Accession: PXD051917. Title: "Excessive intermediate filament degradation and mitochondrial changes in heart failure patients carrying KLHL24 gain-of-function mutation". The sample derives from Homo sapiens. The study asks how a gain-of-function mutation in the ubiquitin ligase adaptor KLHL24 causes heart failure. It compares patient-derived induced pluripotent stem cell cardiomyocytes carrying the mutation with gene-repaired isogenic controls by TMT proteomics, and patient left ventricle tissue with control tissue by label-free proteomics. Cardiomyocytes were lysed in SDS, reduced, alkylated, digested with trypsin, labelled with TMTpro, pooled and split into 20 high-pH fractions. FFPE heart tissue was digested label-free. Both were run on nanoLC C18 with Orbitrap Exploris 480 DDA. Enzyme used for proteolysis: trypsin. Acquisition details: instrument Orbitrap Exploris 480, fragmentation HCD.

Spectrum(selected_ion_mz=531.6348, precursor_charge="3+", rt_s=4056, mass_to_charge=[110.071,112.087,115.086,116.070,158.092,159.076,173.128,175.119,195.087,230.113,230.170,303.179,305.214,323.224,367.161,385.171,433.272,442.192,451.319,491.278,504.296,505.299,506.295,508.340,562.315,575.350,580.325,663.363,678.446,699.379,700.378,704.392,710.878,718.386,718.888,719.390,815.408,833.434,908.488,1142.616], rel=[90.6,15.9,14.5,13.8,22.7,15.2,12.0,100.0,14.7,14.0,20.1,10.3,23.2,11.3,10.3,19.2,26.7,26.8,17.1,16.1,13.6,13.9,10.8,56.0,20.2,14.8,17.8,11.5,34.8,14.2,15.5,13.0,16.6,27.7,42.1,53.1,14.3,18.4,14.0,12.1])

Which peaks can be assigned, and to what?
175.119 y1+ +R; 575.350 y5+; 704.392 y6+ +E; 833.434 y7+ +E; 580.325 y10++ +GIR; 491.278 b2+ +(tmtpro)-EG; 158.092 y1-NH3+; 1142.616 y10-NH3+; 112.087 Imm-R-NH3; 305.214 whole tag

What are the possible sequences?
{"(tmtpro)-EGIREETVSLR": 0.99}

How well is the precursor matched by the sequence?
Referenced to the computed m/z of 531.6358, the error is -1.8 ppm.

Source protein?
Proteasome subunit beta type-1 (PSMB1, P20618), residues 229 to 239.

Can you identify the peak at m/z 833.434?
The peak at m/z 833.434 is assigned to y7+, which represents the last 7 residues (EETVSLR), charge 1+.

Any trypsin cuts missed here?
n = 1; after R4.